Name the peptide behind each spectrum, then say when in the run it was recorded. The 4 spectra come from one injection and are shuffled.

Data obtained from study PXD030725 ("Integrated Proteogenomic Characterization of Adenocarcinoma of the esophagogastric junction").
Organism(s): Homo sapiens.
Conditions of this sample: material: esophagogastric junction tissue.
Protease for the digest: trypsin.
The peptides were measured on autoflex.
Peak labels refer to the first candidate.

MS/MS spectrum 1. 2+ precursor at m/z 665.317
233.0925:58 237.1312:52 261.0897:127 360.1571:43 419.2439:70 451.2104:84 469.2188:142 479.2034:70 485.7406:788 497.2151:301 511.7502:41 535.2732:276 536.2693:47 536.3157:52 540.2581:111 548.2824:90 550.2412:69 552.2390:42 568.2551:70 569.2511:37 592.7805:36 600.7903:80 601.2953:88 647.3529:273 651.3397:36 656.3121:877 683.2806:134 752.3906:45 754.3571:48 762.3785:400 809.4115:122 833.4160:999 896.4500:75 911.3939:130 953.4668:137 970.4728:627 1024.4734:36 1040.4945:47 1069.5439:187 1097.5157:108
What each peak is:
233.09 → a2
261.09 → b2
360.16 → b3
419.24 → y3
469.22 → a4
479.20 → b4-18
485.74 → y8^2+
497.22 → b4
535.27 → y9^2+
540.26 → a5
548.28 → y4
550.24 → b5-18
568.26 → b5
569.25 → b10-18^2+
600.79 → y10^2+
601.30 → y10^2+ isotope
647.35 → y5
656.31 → precursor-18^2+
683.28 → b6
762.38 → y6
833.42 → y7
911.39 → b8
970.47 → y8
1024.47 → b9
1069.54 → y9
Ranked matches:
#1 EMVHADVELMR - 0.99
RT (min): 35.9

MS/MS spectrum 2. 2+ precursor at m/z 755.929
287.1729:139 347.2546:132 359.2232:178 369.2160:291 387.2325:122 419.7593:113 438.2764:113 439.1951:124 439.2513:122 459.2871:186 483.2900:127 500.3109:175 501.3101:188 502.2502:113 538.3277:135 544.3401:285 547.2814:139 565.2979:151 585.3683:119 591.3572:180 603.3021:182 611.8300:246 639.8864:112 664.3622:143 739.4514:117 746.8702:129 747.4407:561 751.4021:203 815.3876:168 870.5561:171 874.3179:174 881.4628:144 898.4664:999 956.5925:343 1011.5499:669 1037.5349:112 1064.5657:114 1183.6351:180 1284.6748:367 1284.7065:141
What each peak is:
500.31 → b5
547.28 → y5-18
565.30 → y5
664.36 → y6
751.40 → y7
898.47 → y8
1011.55 → y9
1064.57 → y10-18
1183.64 → y11
1284.67 → y12
Ranked matches:
#1 ILTTALFSVSMLSK - 0.99
RT (min): 80.0

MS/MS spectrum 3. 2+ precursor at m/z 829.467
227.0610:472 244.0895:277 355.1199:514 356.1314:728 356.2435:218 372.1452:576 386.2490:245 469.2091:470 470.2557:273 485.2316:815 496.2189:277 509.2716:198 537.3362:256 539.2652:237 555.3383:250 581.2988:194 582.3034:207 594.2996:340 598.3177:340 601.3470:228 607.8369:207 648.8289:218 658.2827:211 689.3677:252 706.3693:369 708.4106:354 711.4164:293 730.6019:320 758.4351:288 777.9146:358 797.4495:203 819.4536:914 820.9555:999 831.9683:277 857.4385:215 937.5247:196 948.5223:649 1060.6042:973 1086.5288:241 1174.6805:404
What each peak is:
227.06 → b2-17
244.09 → b2
355.12 → b3-17
372.15 → b3
470.26 → int. DQLI
485.23 → b4
581.30 → b5-17
598.32 → b5
706.37 → y6
711.42 → b6
819.45 → y7
820.96 → precursor-17^2+
1060.60 → y9
Ranked matches:
#1 QDQLILQIISLMDK - 0.95
RT (min): 88.8

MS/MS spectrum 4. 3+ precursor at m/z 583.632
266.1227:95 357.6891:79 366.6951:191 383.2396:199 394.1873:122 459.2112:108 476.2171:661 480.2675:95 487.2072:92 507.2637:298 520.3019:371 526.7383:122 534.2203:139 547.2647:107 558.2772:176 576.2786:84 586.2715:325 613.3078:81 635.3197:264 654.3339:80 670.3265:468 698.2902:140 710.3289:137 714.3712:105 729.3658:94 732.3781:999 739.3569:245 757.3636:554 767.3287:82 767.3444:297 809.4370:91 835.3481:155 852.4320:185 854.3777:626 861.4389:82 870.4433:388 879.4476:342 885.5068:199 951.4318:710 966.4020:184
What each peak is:
266.12 → b2
357.69 → y6-18^2+
366.70 → y6^2+
383.24 → y3
394.19 → b4
487.21 → int. PDHH
507.26 → b5
520.30 → y4
586.27 → int. PDHHV
613.31 → y10-17^2+
635.32 → y5
670.33 → b6
714.37 → y6-18
729.37 → a7
732.38 → y6
739.36 → b7-18
757.36 → b7
852.43 → b8-18
861.44 → y7-18
870.44 → b8
879.45 → y7
Ranked matches:
#1 HQGALYSLFPDHHVK - 0.99
Further peaks fit a co-eluting peptide: LTPSGYEWGR, charge 2, m/z 583.28; its peaks: y4 547.26, y5 710.33, y6 767.34, y7 854.38, y8 951.43
RT (min): 33.4